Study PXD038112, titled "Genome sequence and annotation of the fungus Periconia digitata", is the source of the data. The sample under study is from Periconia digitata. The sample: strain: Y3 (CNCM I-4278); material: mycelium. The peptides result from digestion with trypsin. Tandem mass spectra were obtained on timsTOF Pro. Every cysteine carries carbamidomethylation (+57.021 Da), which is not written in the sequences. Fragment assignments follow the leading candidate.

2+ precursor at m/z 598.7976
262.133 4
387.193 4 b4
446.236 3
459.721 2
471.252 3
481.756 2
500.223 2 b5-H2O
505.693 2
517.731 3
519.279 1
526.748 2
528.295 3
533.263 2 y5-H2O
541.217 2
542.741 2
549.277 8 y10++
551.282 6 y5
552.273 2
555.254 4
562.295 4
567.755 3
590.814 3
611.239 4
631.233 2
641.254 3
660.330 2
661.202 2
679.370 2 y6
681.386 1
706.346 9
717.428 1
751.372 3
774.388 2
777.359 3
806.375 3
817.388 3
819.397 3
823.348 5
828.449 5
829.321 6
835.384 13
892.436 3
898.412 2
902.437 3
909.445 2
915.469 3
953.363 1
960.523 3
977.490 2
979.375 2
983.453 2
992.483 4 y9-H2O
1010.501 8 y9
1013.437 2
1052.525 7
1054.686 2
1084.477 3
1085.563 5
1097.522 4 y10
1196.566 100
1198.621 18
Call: VSEAMKPGYSK
Chance of being right: 90%
Modified residues: none | Calculated mass: 1195.5907 Da | Precursor error: -8.4 ppm | Matched intensity: 13% | Bond coverage: 5 of 10 | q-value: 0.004 | Protein match: O-methyltransferase C-terminal domain-containing protein (PDIGIT_LOCUS7268, A0A9W4UF68) | Residues: 329-339 | Precursor neutral mass: 1195.581 Da | Order not shown by the fragments: E3-A4, P7-K11